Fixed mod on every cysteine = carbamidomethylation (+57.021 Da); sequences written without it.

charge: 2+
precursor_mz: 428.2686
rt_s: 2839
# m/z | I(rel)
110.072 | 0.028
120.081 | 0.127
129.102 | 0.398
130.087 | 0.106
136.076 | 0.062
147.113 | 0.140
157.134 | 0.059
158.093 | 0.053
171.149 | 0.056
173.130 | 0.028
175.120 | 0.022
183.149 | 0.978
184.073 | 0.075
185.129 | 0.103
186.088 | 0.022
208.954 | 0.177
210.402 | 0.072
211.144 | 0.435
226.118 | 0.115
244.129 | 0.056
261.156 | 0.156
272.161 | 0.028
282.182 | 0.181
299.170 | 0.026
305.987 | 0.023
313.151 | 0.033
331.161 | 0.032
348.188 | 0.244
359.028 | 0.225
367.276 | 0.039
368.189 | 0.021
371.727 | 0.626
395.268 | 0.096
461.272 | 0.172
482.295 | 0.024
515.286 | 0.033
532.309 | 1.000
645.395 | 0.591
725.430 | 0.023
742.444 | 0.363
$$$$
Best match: LPIALSNK
Match probability: 99%
Elemental formula: C39H70N10O11
Calculated monoisotopic mass: 854.5226 Da
Explained intensity: 83%
From protein: Phosphate propanoyltransferase (CD630_26830, Q183B8)
Residues: 3-10
Protein's organism: Clostridioides difficile
Order not shown by the fragments: none
Fragment ions: 147.113 = y1, 261.156 = y2, 348.188 = y3, 461.272 = y4, 532.309 = y5, 645.395 = y6, 742.444 = y7, 371.727 = y7^2+, 211.144 = b2, 395.268 = b4, 129.102 = y1-H2O, 130.087 = y1-NH3, 244.129 = y2-NH3, 331.161 = y3-NH3, 515.286 = y5-NH3, 183.149 = a2, 157.134 = int. IA-CO, 185.129 = int. IA, 272.161 = int. ALS, 282.182 = int. PIA, 482.295 = int. PIALS

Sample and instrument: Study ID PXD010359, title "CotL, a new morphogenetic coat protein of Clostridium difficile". organism=Clostridioides difficile 630. Conditions of this sample: strain: 630; material: spores; extract: total spore proteins, urea 8 M. Proteins were subjected to digestion with trypsin. MS instrument: Q Exactive HF | fragmentation: HCD.